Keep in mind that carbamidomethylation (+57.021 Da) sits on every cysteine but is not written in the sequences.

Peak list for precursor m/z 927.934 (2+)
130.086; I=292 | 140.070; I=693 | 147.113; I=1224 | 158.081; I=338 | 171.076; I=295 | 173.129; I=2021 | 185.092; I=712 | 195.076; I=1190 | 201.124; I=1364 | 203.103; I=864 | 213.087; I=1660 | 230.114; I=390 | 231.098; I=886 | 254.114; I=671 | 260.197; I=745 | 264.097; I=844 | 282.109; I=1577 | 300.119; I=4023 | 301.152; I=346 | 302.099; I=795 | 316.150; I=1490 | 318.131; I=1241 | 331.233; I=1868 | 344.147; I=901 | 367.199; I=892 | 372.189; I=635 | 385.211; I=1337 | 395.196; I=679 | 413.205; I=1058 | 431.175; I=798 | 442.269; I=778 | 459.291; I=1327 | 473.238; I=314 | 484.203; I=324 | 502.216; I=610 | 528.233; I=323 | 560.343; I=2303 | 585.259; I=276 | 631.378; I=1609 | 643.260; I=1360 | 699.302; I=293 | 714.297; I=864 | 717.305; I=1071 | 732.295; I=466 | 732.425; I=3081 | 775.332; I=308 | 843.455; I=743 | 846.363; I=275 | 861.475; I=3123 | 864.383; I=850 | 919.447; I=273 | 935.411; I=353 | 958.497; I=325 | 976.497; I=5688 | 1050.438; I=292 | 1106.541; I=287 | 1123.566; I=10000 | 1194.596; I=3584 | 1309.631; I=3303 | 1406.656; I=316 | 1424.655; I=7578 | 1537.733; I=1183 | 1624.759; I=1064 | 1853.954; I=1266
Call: ETSLDDAFDETATQAIK, 0.99
Chemical formula: C78H123N19O33
Theoretical neutral mass: 1853.8531 Da
Source protein: sphingomyelin phosphodiesterase (LOC113508499, A0A7E5X4L4)
Location: 291-307
Protein's organism: Trichoplusia ni
Residues the ladder does not order: E1-T2
Peak identities:
130.086	y1-17
147.113	y1
173.129	int SL-28
201.124	int SL
203.103	a2
213.087	b2-18
230.114	int TQ
231.098	b2
260.197	y2
300.119	b3-18
301.152	int ATQ
302.099	int DDA
316.150	int SLD
318.131	b3
331.233	y3
344.147	int LDD
372.189	int ATQA
413.205	b4-18
431.175	int SLDD
442.269	y4-17
459.291	y4
528.233	b5-18
560.343	y5
631.378	y6
643.260	b6-18
714.297	b7-18
732.295	b7
732.425	y7
843.455	y8-18
861.475	y8
958.497	y9-18
976.497	y9
1106.541	y10-17
1123.566	y10
1194.596	y11
1309.631	y12
1406.656	y13-18
1424.655	y13
1537.733	y14
1624.759	y15

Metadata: Species listed for the study: Spodoptera frugiperda and Trichoplusia ni. Recorded for this sample: strain: High Five; material: cells; extract: tryptic peptides, high pH reversed-phase prefractionated; method: MaxQuant Andromeda peak list, HCD FTMS. Proteins were subjected to digestion with trypsin. Fragment peaks have been charge-reduced to 1+ wherever their charge could be determined.